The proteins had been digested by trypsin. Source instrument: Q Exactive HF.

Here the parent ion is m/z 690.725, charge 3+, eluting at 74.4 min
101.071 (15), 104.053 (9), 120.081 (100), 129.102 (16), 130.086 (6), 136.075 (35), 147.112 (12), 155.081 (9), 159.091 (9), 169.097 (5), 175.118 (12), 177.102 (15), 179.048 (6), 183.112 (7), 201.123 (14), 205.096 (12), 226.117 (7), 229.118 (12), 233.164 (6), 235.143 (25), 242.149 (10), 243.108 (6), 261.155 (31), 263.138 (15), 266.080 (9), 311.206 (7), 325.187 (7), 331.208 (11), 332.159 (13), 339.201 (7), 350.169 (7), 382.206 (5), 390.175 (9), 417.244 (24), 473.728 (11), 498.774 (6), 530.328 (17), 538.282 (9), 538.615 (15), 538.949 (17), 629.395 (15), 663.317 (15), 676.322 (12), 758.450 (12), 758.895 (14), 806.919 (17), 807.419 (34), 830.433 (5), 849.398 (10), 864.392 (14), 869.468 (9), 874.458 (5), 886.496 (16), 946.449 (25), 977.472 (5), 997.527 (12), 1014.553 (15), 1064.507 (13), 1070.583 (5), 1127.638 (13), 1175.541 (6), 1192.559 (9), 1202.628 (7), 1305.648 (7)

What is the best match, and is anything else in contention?
VYSVGVGPAIIQQEVLGVGGK (0.99)

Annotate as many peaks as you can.
101.071: imm Q
129.102: y1-H2O
130.086: y1-NH3
136.075: imm Y
147.112: y1
226.117: internal-GPA
235.143: a2
261.155: y3
263.138: b2
325.187: internal-VGPA
332.159: b3-H2O
339.201: internal-GPAI
350.169: b3
417.244: y5
498.774: y10-H2O 2+
530.328: y6
629.395: y7
830.433: b9
869.468: y9-NH3
886.496: y9
997.527: y10-NH3
1014.553: y10
1127.638: y11

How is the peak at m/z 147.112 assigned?
At m/z 147.112: y1, corresponding to the last residue (K), charge 1+.

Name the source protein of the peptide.
Uncharacterized protein LOC116306994 (LOC116306994, A0A6P8J0J0, Actinia tenebrosa), residues 30 to 50.

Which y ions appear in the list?
y1, y3, y5, y6, y7, y9, y10 and y11.